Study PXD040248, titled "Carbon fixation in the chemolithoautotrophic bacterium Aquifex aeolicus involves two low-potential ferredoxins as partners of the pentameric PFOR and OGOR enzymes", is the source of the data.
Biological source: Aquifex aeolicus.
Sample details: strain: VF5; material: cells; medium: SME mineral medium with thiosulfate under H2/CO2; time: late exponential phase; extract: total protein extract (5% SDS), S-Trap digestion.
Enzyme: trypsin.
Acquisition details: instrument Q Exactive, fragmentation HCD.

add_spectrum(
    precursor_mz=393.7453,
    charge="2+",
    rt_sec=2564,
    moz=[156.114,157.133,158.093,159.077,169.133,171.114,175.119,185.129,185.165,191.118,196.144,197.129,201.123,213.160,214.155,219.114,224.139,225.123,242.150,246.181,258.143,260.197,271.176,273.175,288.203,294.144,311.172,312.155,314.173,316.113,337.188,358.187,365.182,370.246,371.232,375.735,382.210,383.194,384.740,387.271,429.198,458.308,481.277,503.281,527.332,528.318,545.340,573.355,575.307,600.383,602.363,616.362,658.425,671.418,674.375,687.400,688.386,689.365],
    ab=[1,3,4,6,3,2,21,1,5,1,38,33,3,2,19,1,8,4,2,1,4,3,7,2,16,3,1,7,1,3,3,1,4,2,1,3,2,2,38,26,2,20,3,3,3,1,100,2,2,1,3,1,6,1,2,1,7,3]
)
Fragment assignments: 158.093 -> y1-17; 159.077 -> int. SA; 171.114 -> int. AV; 175.119 -> y1; 185.165 -> int. VL-28; 201.123 -> int. IS; 213.160 -> int. VL; 214.155 -> a2; 224.139 -> b2-18; 225.123 -> b2-17; 242.150 -> b2; 258.143 -> int. SAV; 271.176 -> y2-17; 273.175 -> y5^2; 288.203 -> y2; 311.172 -> b3-18; 312.155 -> b3-17; 370.246 -> y3-17; 382.210 -> b4-18; 383.194 -> b4-17; 384.740 -> precursor-18^2; 387.271 -> y3; 458.308 -> y4; 481.277 -> b5-18; 527.332 -> y5-18; 528.318 -> y5-17; 545.340 -> y5; 658.425 -> y6
Best hit: QISAVLR 99%
Modified residues: none | Theoretical neutral mass: 785.4759 Da | Mass error: +0.1 ppm | Intensity explained: 71% | Bond coverage: 6 of 6 | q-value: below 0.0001